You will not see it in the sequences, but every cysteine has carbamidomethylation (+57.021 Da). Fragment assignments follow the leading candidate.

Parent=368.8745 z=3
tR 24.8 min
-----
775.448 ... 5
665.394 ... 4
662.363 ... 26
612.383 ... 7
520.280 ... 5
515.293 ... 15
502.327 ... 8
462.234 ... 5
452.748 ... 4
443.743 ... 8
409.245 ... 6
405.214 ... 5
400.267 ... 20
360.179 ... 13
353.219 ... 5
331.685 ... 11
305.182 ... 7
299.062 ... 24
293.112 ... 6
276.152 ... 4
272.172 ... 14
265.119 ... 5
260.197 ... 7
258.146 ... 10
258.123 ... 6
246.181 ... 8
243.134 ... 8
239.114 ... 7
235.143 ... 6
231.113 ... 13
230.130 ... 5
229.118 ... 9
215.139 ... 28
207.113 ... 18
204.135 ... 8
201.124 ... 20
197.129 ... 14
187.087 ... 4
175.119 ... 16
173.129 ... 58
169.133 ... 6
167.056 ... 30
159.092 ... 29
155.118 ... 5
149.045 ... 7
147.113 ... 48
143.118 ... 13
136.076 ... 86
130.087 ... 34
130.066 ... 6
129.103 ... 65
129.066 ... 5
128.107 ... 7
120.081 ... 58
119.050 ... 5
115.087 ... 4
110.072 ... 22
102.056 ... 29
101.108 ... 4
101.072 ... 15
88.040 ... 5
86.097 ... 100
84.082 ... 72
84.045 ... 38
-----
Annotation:
175.119,y1
272.172,y2
400.267,y3
515.293,y4
662.363,y5
331.685,y5^2+
775.448,y6
452.748,y7^2+
201.124,b2
443.743,y7-18^2+
173.129,a2
84.045,immonium E-18
84.082,immonium K-17
86.097,immonium L/I
88.040,immonium D
101.108,immonium K
102.056,immonium E
120.081,immonium F
Candidates:
1) TVEIFDKPR - very strong, 99%
Molecular formula: C50H81N13O15
Monoisotopic mass: 1103.5975 Da
Bonds covered: 7 of 8
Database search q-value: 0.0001
Precursor neutral mass: 1103.602 Da

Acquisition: Enzyme used for proteolysis: trypsin. The experiment used HCD for fragmentation.